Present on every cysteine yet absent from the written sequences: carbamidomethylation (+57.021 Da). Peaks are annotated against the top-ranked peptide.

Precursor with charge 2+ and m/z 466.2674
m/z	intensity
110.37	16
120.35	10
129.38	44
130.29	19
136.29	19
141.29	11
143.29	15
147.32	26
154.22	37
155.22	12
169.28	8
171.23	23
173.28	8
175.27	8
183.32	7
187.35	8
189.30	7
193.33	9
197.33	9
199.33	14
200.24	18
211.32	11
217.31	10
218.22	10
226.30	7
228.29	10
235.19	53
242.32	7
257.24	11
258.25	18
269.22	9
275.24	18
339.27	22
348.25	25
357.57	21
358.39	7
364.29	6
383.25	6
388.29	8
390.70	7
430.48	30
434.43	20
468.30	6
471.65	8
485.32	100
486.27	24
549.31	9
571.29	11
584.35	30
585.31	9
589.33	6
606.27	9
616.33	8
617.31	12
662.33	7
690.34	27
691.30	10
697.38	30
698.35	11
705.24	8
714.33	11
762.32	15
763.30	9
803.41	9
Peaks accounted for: y1 +K 147.32, y2 +Q 275.24, y3 +L 388.29, y4 +P 485.32, y5 +V 584.35, y6 +I 697.38, b2 +SM[+15.9949] 235.19, b3 +I 348.25, y2-H2O 257.24, y2-NH3 258.25, y4-NH3 468.30, y4 iso1 486.27, y5 iso1 585.31, y6 iso1 698.35
Proposed peptides:
* SM[+15.9949]IVPLQK (firm, 99%)
Modifications: oxidation on M2; Calculated monoisotopic mass: 930.5208 Da; Intensity explained: 36%; Bond coverage: 6 of 7; Protein match: Integrator complex subunit 14 (IntS14, Q9VPY0); Position in protein: 560-567; Species: Drosophila melanogaster; Stretches of unproven order: S1-M2

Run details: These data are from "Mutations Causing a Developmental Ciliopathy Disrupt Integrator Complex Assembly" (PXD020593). The study covers Drosophila melanogaster and Homo sapiens. The sample: strain: S2. Proteolysis was carried out with trypsin. Instrument: Orbitrap Fusion. Fragment masses are of low resolution, good to about 0.5 m/z.